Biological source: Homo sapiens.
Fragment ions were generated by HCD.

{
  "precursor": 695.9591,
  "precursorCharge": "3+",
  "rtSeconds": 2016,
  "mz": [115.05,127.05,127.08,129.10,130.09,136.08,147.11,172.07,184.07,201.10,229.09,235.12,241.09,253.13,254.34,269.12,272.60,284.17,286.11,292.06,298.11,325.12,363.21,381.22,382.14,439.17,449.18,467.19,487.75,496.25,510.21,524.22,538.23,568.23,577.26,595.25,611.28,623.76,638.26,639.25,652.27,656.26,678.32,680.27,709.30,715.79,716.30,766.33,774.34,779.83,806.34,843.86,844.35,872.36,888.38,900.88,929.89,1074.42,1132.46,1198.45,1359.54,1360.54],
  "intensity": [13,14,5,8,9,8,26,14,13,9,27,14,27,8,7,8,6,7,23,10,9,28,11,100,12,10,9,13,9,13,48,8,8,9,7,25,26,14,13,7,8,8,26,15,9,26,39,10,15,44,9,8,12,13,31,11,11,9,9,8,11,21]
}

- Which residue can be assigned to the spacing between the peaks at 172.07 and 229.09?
  For a gap of 57.02, the match is glycine (G), with residue mass 57.02.

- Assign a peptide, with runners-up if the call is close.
  GGGGGGGGAGAAGGGGGGENYDDPHK (confident)

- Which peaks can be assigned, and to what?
  m/z 115.05: b2
m/z 129.10: y1-18
m/z 130.09: y1-17
m/z 136.08: immonium Y
m/z 147.11: y1
m/z 172.07: b3
m/z 201.10: a4
m/z 229.09: b4
m/z 235.12: internal PH
m/z 284.17: y2
m/z 286.11: b5
m/z 325.12: b6-18
m/z 363.21: y3-18
m/z 381.22: y3
m/z 382.14: b7-18
m/z 439.17: b8-18
m/z 496.25: y4
m/z 510.21: b9-18
m/z 611.28: y5
m/z 638.26: b11-18
m/z 680.27: y14^2
m/z 709.30: b12-18
m/z 715.79: y15^2
m/z 716.30: y15^2 isotope
m/z 766.33: b13-18
m/z 774.34: y6
m/z 779.83: y17^2
m/z 806.34: y18-18^2
m/z 843.86: y19^2
m/z 872.36: y20^2
m/z 888.38: y7
m/z 900.88: y21^2
m/z 1359.54: y14

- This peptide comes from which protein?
  Heterogeneous nuclear ribonucleoprotein L (HNRNPL, P14866), residues 72 to 97.

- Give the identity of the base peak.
  The peak at m/z 381.22 is the ion y3, which here means the last 3 residues (PHK), charge 1+.